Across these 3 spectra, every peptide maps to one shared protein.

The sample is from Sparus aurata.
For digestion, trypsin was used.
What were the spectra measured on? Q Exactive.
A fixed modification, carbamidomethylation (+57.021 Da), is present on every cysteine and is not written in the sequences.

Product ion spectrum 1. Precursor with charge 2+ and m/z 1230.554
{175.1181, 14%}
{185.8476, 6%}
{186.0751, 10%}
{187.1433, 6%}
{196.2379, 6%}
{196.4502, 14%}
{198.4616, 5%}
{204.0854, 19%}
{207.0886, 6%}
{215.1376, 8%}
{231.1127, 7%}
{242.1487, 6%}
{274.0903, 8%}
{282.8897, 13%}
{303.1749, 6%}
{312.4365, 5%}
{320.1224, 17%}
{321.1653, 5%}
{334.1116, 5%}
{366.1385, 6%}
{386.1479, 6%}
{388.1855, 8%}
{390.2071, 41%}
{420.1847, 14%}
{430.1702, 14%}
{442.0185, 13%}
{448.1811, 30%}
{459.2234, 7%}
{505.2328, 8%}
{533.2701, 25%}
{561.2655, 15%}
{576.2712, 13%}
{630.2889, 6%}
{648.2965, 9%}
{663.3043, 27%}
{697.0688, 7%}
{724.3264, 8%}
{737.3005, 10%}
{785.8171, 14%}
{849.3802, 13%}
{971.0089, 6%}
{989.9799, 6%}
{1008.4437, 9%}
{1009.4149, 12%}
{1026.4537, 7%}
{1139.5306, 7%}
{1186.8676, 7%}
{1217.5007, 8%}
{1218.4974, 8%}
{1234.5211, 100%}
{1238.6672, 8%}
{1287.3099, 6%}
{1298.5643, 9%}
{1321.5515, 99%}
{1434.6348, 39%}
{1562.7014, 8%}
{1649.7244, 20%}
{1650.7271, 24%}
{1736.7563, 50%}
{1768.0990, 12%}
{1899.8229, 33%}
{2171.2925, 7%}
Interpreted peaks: {"y1": 175.12, "internal-QL": 242.15, "y2": 303.17, "b3": 320.12, "internal-PQC": 386.15, "y3": 390.21, "a5": 420.18, "b5-H2O": 430.17, "b5": 448.18, "y4": 505.23, "a6": 533.27, "b6": 561.27, "y5": 576.27, "y6": 663.30, "b7": 724.33, "y7": 849.38, "b10-H2O": 1008.44, "y8": 1009.41, "b10": 1026.45, "b11": 1139.53, "y10-NH3": 1217.50, "y10-NH3 isotope": 1218.50, "y10": 1234.52, "y11": 1321.55, "y12": 1434.63, "y13": 1562.70, "y14": 1649.72, "y14 isotope": 1650.73, "y15": 1736.76, "y16": 1899.82}
Call: DGFAGIYSSQLSPQCWSADSQR
Estimated probability: 90%

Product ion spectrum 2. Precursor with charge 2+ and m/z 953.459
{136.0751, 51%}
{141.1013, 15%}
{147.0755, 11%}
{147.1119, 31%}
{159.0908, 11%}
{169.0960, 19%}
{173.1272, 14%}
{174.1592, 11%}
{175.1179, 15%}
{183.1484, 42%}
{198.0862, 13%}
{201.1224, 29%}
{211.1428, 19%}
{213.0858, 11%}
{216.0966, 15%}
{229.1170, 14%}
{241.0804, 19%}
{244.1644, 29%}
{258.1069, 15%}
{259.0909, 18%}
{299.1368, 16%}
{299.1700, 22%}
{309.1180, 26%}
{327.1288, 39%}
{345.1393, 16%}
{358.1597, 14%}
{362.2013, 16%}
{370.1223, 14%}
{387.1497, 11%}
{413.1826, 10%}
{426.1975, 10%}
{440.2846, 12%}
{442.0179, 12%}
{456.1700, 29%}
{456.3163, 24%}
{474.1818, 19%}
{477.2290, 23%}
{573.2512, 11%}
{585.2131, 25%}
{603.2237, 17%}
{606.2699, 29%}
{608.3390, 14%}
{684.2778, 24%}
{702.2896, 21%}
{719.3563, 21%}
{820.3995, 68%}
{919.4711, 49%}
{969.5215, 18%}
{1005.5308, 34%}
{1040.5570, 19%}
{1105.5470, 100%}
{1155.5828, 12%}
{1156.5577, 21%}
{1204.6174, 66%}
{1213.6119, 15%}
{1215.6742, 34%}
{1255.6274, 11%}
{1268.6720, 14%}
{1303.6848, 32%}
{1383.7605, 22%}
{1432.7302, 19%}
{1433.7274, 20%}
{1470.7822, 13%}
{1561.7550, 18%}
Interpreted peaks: {"y1": 147.11, "W immonium": 159.09, "internal-VT-CO": 173.13, "internal-SQ-H2O": 198.09, "internal-VT": 201.12, "internal-SQ": 216.10, "internal-EV": 229.12, "internal-EE-H2O": 241.08, "internal-QE": 258.11, "internal-EE": 259.09, "b3-H2O": 327.13, "b3": 345.14, "internal-EEV": 358.16, "y3": 362.20, "internal-QEE": 387.15, "b4-H2O": 456.17, "b4": 474.18, "y4": 477.23, "b5-H2O": 585.21, "b5": 603.22, "y5": 606.27, "b6-H2O": 684.28, "b6": 702.29, "y6": 719.36, "y7": 820.40, "y8": 919.47, "y9": 1105.55, "y10": 1204.62, "y11": 1303.68, "y12": 1432.73, "y12 isotope": 1433.73, "y13": 1561.76}
Call: ESQEEVVWVTLEDSQK
Estimated probability: 99%

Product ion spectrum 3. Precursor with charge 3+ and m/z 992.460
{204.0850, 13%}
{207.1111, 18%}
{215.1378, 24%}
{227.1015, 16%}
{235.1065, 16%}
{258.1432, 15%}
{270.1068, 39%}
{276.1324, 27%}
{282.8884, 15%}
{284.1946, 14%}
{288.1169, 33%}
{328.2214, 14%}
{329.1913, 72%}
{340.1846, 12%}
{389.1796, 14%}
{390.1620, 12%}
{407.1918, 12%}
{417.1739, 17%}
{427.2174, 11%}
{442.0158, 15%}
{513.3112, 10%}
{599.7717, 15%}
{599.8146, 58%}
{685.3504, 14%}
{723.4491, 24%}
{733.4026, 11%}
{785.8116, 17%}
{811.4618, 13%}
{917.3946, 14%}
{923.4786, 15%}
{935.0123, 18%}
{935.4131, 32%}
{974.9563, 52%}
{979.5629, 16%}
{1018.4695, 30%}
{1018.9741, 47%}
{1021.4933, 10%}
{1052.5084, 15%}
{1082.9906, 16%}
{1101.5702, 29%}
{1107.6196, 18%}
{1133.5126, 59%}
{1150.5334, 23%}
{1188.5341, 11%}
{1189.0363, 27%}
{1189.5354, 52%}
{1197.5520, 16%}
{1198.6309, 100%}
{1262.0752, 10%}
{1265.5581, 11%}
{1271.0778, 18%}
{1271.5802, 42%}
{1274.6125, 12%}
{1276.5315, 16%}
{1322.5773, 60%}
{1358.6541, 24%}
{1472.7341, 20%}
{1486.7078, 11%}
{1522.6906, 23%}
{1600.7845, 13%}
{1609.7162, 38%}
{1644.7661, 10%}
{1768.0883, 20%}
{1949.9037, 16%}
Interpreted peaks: {"y2-H2O": 258.14, "b3-H2O": 270.11, "b3": 288.12, "internal-PEL": 340.18, "b4-H2O": 417.17, "internal-SPEL": 427.22, "y4-H2O": 513.31, "y17^2": 974.96, "y18^2": 1018.47, "y18^2 isotope": 1018.97, "y8": 1021.49, "y19^2": 1082.99, "y20^2": 1133.51, "y9": 1150.53, "y21-H2O^2": 1188.53, "y21-NH3^2": 1189.04, "y21-NH3^2 isotope": 1189.54, "y21^2": 1197.55, "y22-H2O^2": 1262.08, "y10": 1265.56, "y22^2": 1271.08, "y22^2 isotope": 1271.58, "y11": 1322.58, "y13": 1522.69, "y14": 1609.72}
Call: AESFFQTESPELSSIGDEEETMRVEK
Estimated probability: 90%

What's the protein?
Acylamino-acid-releasing enzyme (apeh, A0A671UZN5).

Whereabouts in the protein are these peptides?
AESFFQTESPELSSIGDEEETMRVEK (192-217), DGFAGIYSSQLSPQCWSADSQR (374-395), ESQEEVVWVTLEDSQK (462-477).

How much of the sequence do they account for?
Together they cover 64 out of 752 residues (9%).